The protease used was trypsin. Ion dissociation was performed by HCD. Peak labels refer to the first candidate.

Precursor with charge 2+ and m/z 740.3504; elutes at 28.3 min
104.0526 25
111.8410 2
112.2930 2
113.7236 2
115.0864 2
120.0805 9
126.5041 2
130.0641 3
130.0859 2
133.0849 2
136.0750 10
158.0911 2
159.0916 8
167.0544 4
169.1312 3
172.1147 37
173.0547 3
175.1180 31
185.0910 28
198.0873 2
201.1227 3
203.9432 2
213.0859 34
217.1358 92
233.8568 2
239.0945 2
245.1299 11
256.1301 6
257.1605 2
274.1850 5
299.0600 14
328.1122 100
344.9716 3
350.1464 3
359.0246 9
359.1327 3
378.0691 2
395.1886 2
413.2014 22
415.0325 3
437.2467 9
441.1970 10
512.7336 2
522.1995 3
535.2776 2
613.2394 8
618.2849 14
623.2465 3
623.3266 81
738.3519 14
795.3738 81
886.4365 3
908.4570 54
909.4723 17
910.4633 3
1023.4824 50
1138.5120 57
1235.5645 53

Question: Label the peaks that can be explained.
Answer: 328.1122 is internal PDD, 217.1358 is a2, 795.3738 is y6, 623.3266 is y4, 1138.5120 is y9, 908.4570 is y7, 1235.5645 is y10, 1023.4824 is y8, 213.0859 is internal PD, 175.1180 is y1, 185.0910 is internal PD-28, 104.0526 is immonium M, 618.2849 is y10^2, 738.3519 is y5, 245.1299 is b2, 136.0750 is immonium Y, 441.1970 is internal LPDD, 437.2467 is y3, 613.2394 is internal PDDIGD, 159.0916 is immonium W, 274.1850 is y2, 359.1327 is internal GDW, 173.0547 is internal GD, 350.1464 is internal WY, 158.0911 is y1-17, 257.1605 is y2-17

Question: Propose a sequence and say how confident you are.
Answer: MLPDDIGDWYVR
How sure: near certain

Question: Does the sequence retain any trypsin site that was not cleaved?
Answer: It has none.

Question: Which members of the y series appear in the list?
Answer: y1, y2, y3, y4, y5, y6, y7, y8, y9 and y10.